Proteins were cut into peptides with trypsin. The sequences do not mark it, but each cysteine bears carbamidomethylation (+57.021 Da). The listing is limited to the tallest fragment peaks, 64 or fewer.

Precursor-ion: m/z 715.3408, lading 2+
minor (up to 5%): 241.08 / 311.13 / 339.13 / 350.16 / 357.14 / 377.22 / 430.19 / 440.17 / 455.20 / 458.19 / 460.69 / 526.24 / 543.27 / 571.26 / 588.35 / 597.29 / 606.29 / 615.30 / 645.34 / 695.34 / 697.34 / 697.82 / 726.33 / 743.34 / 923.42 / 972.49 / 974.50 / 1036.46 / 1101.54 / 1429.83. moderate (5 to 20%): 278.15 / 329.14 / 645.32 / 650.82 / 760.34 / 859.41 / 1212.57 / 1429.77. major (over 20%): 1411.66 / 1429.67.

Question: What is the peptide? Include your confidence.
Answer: EAQELVDHMVMK, 0.99

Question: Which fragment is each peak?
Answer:
377.22	y3
645.32	y5
760.34	y6
859.41	y7
972.49	y8
1101.54	y9
615.30	y10(2+)
650.82	y11(2+)
329.14	b3
458.19	b4
571.26	b5
1212.57	y10-NH3
606.29	y10-H2O(2+)
311.13	b3-H2O
440.17	b4-H2O
1429.67	parent

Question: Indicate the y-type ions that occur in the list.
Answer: y3, y5, y6, y7, y8, y9, y10 and y11.